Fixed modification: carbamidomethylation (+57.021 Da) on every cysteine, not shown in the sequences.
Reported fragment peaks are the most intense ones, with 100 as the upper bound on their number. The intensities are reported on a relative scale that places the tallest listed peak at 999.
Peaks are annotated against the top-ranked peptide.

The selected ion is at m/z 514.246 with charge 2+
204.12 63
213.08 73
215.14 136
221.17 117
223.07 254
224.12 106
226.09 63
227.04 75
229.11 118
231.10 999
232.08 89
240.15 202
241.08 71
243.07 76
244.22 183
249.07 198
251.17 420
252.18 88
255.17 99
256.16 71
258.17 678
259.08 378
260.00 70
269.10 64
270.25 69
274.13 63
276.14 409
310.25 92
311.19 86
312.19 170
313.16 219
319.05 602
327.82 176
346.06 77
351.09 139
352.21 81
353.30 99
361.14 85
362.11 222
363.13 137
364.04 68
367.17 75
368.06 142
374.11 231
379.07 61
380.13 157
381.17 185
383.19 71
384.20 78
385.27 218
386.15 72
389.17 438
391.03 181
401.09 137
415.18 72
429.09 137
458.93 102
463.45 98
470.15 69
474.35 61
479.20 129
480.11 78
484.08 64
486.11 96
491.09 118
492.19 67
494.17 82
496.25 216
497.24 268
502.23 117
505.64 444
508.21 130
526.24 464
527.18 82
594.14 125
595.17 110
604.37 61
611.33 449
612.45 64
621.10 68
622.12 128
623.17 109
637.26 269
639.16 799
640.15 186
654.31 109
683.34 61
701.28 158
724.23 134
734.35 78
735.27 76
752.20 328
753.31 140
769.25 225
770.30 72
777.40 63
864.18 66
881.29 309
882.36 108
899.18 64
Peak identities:
231.10	a2
276.14	y2
327.82	y5 2+
346.06	a3
374.11	b3
385.27	y6 2+
389.17	y3
484.08	b4-H2O
502.23	b4
505.64	prec-H2O 2+
508.21	y4-H2O
526.24	y4
527.18	y4 iso1
621.10	b5-H2O
622.12	b5-NH3
637.26	y5-NH3
639.16	b5
640.15	b5 iso1
654.31	y5
734.35	b6-H2O
752.20	b6
753.31	b6 iso1
769.25	y6
770.30	y6 iso1
881.29	b7
882.36	b7 iso1
Ranked matches:
1. (-17.03)-QFDQHLEK | confident, 99%
Molecular formula: C46H66N12O15
Calculated monoisotopic mass: 1026.4771 Da
Cleavages seen: 6 of 7
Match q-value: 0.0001
Source protein: Phosphoserine phosphatase RsbU (rsbU, P40399)
Protein's organism: Bacillus subtilis
Precursor neutral mass: 1026.477 Da

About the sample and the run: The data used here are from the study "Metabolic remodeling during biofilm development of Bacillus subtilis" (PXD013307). The origin of the sample is Bacillus subtilis subsp. subtilis NCIB 3610 = ATCC 6051 = DSM 10. Recorded for this sample: strain: NCIB 3610; material: pellicle biofilm cells; time: 32 h. The peptides result from digestion with trypsin. Peptides were fragmented with HCD. MS2 resolution: low (0.5 m/z tolerance).